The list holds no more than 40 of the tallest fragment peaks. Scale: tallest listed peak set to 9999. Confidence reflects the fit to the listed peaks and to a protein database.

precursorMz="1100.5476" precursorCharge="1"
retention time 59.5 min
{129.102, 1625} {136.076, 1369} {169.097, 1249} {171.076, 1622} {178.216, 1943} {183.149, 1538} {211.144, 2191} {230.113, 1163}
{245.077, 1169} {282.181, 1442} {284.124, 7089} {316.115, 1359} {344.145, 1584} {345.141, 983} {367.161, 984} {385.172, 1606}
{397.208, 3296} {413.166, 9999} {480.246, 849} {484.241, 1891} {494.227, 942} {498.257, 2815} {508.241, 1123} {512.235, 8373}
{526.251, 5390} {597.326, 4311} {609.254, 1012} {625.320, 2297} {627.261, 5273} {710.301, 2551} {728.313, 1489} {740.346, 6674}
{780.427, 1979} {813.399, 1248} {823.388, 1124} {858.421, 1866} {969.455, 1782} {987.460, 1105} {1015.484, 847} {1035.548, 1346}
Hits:
1) PADEVDTQLL, probability 70%
2) LPADEVDTQL, probability 20%
More than one sequence is compatible with the scan.
Precursor neutral mass: 1099.540 Da
Fragment matches under the best match: 169.097 is b2; 284.124 is b3; 413.166 is b4; 512.235 is b5; 627.261 is b6; 728.313 is b7; 969.455 is b9; 494.227 is b5-H2O; 609.254 is b6-H2O; 710.301 is b7-H2O; 385.172 is a4; 484.241 is a5; 230.113 is internal-TQ; 245.077 is internal-DE; 316.115 is internal-ADE; 344.145 is internal-DEV; 345.141 is internal-DTQ

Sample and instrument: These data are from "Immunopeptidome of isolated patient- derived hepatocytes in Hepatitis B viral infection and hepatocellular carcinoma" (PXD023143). Sample organism: Homo sapiens. Experimental condition: extract: HLA-I bound peptides (immunoprecipitation). The peptides were analyzed without enzymatic digestion. Peptides were fragmented with HCD and the spectra were recorded on Orbitrap Fusion Lumos.